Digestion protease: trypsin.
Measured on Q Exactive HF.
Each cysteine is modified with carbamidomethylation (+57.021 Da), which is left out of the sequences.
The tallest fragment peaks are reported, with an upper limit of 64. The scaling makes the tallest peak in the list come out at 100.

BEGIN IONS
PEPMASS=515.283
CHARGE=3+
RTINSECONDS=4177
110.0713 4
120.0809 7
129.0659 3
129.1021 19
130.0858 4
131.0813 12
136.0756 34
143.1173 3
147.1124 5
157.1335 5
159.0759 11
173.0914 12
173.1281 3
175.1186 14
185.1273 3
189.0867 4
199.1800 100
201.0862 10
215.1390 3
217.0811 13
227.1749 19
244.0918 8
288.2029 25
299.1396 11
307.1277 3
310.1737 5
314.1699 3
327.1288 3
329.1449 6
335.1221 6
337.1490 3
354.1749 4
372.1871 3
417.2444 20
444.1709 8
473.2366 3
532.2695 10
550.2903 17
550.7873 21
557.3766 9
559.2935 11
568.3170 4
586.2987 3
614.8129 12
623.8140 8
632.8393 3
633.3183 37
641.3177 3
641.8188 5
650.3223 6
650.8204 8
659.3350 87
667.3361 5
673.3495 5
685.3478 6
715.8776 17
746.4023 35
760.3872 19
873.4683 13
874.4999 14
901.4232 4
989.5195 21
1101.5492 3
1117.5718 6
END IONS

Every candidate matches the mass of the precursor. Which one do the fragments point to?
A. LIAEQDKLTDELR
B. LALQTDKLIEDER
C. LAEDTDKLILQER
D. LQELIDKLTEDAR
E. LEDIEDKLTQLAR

A (LIAEQDKLTDELR).

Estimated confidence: 99%
Fragment assignments: 199.1800 a2 | 659.3350 y11²⁺ | 633.3183 y5 | 746.4023 y6 | 288.2029 y2 | 550.7873 y9-NH3²⁺ | 989.5195 y8 | 417.2444 y3 | 227.1749 b2 | 550.2903 y9-H2O²⁺ | 715.8776 y12²⁺ | 874.4999 y7 | 175.1186 y1 | 217.0811 internal-TD | 614.8129 y10-H2O²⁺ | 173.0914 internal-AE-CO | 559.2935 y9²⁺ | 532.2695 y4 | 201.0862 internal-AE | 623.8140 y10²⁺ | 444.1709 internal-AEQD | 244.0918 internal-QD | 650.8204 y11-NH3²⁺ | 329.1449 internal-AEQ | 650.3223 y11-H2O²⁺ | 1117.5718 y9 | 157.1335 internal-IA-CO | 189.0867 internal-TD-CO | 372.1871 internal-QDK | 215.1390 internal-LT | 185.1273 internal-IA | 314.1699 internal-IAE
Likely interfering peptide: SALSSLYYK, 2+, precursor 516.27. Ions: 147.1124 y1 | 159.0759 b2 | 310.1737 y2 | 473.2366 y3 | 673.3495 y5 | 760.3872 y6 | 873.4683 y7